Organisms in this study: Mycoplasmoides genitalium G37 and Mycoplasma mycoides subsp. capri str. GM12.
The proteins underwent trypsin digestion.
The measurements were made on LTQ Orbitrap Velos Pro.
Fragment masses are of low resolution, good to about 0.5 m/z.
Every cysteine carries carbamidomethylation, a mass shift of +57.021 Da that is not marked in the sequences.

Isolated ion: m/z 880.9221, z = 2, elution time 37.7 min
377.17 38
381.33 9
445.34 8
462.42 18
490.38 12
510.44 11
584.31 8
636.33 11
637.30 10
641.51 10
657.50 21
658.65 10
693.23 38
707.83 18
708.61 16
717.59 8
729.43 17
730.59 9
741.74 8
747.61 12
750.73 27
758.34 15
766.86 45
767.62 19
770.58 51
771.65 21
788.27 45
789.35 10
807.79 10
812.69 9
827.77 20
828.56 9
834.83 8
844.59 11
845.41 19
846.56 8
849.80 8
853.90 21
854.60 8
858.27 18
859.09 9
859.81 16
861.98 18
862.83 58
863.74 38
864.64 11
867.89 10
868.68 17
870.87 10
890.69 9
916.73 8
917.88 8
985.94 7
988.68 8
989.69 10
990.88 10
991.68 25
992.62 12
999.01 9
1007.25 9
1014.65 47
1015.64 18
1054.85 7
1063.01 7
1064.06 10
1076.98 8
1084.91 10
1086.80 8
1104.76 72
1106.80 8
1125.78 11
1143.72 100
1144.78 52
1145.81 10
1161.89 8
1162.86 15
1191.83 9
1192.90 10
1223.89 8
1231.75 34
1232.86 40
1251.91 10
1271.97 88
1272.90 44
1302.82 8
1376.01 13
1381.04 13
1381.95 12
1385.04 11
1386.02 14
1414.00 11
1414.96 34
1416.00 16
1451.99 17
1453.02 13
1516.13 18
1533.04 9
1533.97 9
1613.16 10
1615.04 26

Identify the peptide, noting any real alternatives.
FNDIKEEDIFEAYK
ID confidence: confident, 99%

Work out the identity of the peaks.
377.17 -> b3; 381.33 -> y3; 462.42 -> a4; 490.38 -> b4; 510.44 -> y4; 657.50 -> y5; 658.65 -> y5 13C; 693.23 -> y11++; 717.59 -> b12-H2O++; 729.43 -> b6-H2O; 741.74 -> y12-H2O++; 747.61 -> b6; 750.73 -> y12++; 770.58 -> y6; 771.65 -> y6 13C; 807.79 -> y13++; 991.68 -> b8; 992.62 -> b8 13C; 1014.65 -> y8; 1015.64 -> y8 13C; 1104.76 -> b9; 1143.72 -> y9; 1144.78 -> y9 13C; 1223.89 -> a10; 1251.91 -> b10; 1271.97 -> y10; 1272.90 -> y10 13C; 1385.04 -> y11; 1451.99 -> b12; 1453.02 -> b12 13C; 1615.04 -> b13

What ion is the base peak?
Ion y9 is the peak at m/z 1143.72: the last 9 residues (EEDIFEAYK), charge 1+.